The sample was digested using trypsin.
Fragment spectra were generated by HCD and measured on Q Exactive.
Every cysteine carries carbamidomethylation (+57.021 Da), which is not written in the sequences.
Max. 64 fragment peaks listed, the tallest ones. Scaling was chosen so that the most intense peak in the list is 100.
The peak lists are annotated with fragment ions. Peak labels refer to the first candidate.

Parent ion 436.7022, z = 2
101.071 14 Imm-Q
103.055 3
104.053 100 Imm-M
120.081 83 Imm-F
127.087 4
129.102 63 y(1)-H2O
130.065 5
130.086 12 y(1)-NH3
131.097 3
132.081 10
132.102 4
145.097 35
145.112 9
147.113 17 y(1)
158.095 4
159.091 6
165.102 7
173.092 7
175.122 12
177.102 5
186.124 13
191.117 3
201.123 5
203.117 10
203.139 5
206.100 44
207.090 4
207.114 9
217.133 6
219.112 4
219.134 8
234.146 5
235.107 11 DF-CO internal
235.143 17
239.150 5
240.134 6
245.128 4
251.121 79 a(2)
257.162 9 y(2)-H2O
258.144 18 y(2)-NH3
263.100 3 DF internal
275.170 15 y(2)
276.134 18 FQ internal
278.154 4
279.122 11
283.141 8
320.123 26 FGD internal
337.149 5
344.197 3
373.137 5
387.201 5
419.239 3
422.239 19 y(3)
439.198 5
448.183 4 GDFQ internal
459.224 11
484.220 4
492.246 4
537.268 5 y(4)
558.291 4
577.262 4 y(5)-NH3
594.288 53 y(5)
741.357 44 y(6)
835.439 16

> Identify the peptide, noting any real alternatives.
  MFGDFQK [0.99]

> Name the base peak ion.
m/z 104.053 is assigned as Imm-M, that is, the immonium ion of methionine.

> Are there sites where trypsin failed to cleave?
No missed sites.